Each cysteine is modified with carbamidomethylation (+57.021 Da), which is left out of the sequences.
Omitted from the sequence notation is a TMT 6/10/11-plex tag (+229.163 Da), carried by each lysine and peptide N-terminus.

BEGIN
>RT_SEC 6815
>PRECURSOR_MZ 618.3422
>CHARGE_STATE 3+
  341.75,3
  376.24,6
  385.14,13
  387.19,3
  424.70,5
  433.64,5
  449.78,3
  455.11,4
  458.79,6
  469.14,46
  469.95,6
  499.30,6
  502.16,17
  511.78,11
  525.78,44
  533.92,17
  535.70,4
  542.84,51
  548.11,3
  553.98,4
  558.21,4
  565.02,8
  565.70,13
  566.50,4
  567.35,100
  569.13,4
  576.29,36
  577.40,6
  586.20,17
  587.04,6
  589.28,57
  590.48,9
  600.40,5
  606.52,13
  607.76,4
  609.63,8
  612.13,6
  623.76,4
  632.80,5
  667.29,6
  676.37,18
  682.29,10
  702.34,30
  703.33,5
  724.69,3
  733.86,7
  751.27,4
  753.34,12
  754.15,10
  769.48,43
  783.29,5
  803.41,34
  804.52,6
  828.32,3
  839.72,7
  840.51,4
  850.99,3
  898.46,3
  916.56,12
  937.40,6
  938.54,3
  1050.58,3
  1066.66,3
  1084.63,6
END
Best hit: HEWSPALTISDVLR
Estimated confidence: very high, 99%
Modified residues: only the fixed ones
Elemental formula: C81[13C]4H134N21[15N]O24
Calculated monoisotopic mass: 1852.0046 Da
Intensity explained: 75%
Cleavages seen: 9 of 13
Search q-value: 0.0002
Assignments: 385.14 -> b4(2+), 387.19 -> y3, 433.64 -> b5(2+), 458.79 -> y8(2+), 469.14 -> b6(2+), 502.16 -> y4, 525.78 -> b7(2+), 533.92 -> y10-H2O(2+), 542.84 -> y10(2+), 567.35 -> b8-H2O(2+), 576.29 -> b8(2+), 586.20 -> y11(2+), 589.28 -> y5, 590.48 -> y5 M+1, 632.80 -> b9(2+), 676.37 -> b10(2+), 682.29 -> b3, 702.34 -> y6, 703.33 -> y6 M+1, 733.86 -> b11(2+), 769.48 -> b4, 803.41 -> y7, 804.52 -> y7 M+1, 898.46 -> y8-H2O, 916.56 -> y8, 937.40 -> b6, 938.54 -> b6 M+1, 1050.58 -> b7, 1084.63 -> y10

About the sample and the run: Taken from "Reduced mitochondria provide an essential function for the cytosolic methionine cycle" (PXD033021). Source species: Paratrimastix pyriformis. Conditions of this sample: material: cells; tmt channels: differential centrifugation subcellular fractions (LOPIT). For digestion, trypsin was used. The instrument in this experiment was Orbitrap Fusion; ions were fragmented by CID. Fragment m/z values are accurate only to about 0.5.